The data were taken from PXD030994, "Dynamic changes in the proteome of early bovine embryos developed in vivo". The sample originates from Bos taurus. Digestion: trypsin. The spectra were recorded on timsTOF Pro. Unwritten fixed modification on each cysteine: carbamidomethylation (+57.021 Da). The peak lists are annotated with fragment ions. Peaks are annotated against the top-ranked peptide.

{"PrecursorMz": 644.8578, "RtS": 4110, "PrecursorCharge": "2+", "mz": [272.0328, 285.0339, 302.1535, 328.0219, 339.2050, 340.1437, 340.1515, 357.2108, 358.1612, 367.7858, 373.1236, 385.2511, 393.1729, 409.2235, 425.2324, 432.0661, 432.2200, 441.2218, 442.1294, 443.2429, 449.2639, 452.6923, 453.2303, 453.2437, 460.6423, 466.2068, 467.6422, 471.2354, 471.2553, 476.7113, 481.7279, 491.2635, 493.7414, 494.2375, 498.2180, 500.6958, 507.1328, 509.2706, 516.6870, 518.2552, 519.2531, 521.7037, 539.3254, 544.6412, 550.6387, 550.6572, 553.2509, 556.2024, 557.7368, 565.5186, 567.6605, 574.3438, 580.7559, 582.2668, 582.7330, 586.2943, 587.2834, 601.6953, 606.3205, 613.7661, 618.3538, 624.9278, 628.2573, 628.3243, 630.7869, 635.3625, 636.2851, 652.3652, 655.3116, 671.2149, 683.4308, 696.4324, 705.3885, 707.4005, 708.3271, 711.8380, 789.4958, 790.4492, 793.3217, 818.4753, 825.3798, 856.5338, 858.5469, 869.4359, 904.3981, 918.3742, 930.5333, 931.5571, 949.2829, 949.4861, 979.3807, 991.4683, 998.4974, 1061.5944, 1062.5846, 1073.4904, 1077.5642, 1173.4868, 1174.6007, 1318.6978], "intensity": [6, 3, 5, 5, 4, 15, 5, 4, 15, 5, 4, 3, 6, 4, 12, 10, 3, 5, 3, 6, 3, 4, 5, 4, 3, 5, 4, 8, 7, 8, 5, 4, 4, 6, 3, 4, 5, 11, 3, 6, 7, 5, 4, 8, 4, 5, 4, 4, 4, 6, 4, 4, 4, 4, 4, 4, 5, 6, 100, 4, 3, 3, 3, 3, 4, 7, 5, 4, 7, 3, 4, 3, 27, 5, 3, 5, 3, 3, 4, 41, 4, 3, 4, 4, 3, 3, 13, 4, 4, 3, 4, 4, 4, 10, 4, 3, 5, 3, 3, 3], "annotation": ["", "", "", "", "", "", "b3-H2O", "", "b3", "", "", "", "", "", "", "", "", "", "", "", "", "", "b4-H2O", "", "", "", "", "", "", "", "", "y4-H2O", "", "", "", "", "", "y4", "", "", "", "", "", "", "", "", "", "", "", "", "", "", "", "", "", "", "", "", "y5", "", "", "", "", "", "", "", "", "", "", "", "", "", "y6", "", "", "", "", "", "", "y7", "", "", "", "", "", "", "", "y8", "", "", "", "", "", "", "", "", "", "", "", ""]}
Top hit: EVEIIVPQFSK
ID confidence: 0.99
Formula: C60H97N13O18; Mass error: -5.0 ppm; Cleavages seen: 5 of 10; Protein match: Rhophilin-2 (RHPN2, A4FUC9); Protein's organism: Bos taurus; Measured neutral mass: 1287.701 Da; Residues the ladder does not order: E1-E3, Q8-K11